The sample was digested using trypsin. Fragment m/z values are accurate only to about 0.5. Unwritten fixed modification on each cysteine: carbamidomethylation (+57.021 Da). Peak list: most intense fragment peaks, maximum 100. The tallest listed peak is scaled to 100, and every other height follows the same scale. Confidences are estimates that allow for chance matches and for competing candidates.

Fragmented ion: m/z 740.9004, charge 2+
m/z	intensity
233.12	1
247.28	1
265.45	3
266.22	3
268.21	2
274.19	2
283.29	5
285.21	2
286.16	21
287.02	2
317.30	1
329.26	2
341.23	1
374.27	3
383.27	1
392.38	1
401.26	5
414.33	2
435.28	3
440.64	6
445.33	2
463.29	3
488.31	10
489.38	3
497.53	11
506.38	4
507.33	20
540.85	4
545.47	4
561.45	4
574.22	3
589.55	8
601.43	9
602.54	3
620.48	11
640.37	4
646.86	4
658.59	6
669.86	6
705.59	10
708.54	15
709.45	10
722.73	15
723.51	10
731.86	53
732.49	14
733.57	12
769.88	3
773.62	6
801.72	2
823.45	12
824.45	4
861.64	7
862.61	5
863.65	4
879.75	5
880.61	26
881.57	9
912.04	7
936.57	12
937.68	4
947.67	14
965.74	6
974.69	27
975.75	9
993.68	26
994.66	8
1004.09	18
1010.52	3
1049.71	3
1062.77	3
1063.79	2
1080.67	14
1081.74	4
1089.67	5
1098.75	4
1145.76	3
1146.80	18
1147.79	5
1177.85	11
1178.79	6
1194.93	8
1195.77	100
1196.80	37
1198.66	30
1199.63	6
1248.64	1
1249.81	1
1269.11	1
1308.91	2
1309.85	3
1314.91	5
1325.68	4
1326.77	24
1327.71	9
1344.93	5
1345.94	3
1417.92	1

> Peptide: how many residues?
Number of residues: 12.

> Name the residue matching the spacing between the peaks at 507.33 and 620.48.
Peak-to-peak difference 113.15; matches leucine or isoleucine (L/I), residue mass 113.08.

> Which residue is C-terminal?
The residue is lysine (K).

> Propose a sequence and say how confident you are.
R(+10.01)PQDLIFLSDMK(+8.01) - near certain, 99%

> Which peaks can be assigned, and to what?
b10 = 1195.77; parent-H2O++ = 731.86; b10 isotope = 1196.80; y8 = 974.69; b7 = 880.61; b8 = 993.68; b11 = 1326.77; y2 = 286.16; b4 = 507.33; b9 = 1080.67; b6 = 733.57; b8++ = 497.53; b5 = 620.48; y4 = 488.31; y8 isotope = 975.75; b7 isotope = 881.57; b11 isotope = 1327.71; y5 = 601.43; b8 isotope = 994.66; y7 = 861.64; y9 = 1089.67; y11 = 1314.91; y3 = 401.26; b9 isotope = 1081.74; y9++ = 545.47; b3-H2O = 374.27; b9-H2O = 1062.77; b11-NH3 = 1309.85; y2-H2O = 268.21; b2-NH3 = 247.28; b3 = 392.38; y3-H2O = 383.27

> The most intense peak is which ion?
Identity of m/z 1195.77: b10 - the first 10 residues (RPQDLIFLSD), charge 1+.

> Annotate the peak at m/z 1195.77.
m/z 1195.77: b10, the first 10 residues (RPQDLIFLSD), charge 1+.

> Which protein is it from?
Aconitate hydratase A (acnA, P63433), residues 380 to 391.

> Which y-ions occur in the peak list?
y2, y3, y4, y5, y7, y8, y9 and y11.